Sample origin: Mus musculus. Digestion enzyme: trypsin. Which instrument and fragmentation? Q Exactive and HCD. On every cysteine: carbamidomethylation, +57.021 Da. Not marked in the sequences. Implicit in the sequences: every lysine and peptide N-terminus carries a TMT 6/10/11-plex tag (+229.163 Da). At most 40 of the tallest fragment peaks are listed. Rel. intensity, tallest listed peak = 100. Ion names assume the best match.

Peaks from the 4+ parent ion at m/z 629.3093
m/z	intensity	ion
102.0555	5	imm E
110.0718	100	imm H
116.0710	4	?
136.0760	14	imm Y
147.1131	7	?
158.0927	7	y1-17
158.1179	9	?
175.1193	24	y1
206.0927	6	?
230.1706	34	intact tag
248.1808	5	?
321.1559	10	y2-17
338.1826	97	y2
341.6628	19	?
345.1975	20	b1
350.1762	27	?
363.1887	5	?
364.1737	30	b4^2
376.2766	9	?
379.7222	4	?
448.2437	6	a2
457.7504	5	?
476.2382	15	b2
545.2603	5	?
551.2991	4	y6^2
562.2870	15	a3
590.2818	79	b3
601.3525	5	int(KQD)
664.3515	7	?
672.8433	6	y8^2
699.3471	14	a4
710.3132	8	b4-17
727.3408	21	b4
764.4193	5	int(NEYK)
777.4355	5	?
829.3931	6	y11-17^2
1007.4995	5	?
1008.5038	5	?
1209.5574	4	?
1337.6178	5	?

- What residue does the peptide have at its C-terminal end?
  That is arginine (R).

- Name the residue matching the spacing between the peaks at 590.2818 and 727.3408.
  A gap of 137.0590 fits histidine (H), residue mass 137.0589.

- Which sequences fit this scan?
  N[+0.9840]MNHIQSDNEYKQDYR 99%

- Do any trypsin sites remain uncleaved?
  n = 1; after K12.

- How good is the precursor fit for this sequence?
  Using the theoretical m/z of 629.3075, one obtains an error of +2.8 ppm.

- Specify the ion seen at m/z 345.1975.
  The annotation at m/z 345.1975 is b1, which stands for the first residue (N), charge 1+.